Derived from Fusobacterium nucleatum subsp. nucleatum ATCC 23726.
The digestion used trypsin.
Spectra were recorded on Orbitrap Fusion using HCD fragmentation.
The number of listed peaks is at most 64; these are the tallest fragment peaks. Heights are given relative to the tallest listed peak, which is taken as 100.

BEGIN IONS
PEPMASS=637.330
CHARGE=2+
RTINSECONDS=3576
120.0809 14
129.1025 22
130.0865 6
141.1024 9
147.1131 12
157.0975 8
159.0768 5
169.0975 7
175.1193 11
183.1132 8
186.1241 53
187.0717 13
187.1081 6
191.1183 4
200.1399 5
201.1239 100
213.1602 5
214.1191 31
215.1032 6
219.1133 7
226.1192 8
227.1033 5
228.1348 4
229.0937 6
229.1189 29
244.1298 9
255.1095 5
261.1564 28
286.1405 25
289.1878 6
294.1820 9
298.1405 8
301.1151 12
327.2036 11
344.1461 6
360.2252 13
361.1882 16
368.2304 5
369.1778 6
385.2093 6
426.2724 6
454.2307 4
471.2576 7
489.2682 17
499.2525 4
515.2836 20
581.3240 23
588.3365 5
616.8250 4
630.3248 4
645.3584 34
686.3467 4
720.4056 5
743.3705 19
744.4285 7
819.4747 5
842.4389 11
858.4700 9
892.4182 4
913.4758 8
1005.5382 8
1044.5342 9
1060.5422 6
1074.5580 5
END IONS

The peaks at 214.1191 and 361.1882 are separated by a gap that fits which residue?
The gap is 147.0691, which matches phenylalanine (F), residue mass 147.0684.

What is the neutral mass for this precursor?
First m/z − 1.00728, then × 2: 1272.645 Da.

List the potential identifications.
* NVFAVGGNPEAAK 0.99

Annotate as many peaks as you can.
  201.1239 y2-NH3
  186.1241 a2
  214.1191 b2
  129.1025 y1-H2O
  515.2836 y5
  743.3705 y8
  361.1882 b3
  120.0809 F immonium
  147.1131 y1
  842.4389 y9
  298.1405 int. PEA
  913.4758 y10
  369.1778 int. PEAA
  1060.5422 y11
  130.0865 y1-NH3
  229.0937 int. GGN
  289.1878 y3
  200.1399 y2-H2O
  228.1348 int. AVG
  686.3467 y7
Apparently also in the isolation window: DLGENVGVEVNK/2 at m/z 636.83, with b2 229.1189, y2 261.1564, b3 286.1405, y3 360.2252, y4 489.2682, y5 588.3365, y6 645.3584, y7 744.4285, y8 858.4700, y10 1044.5342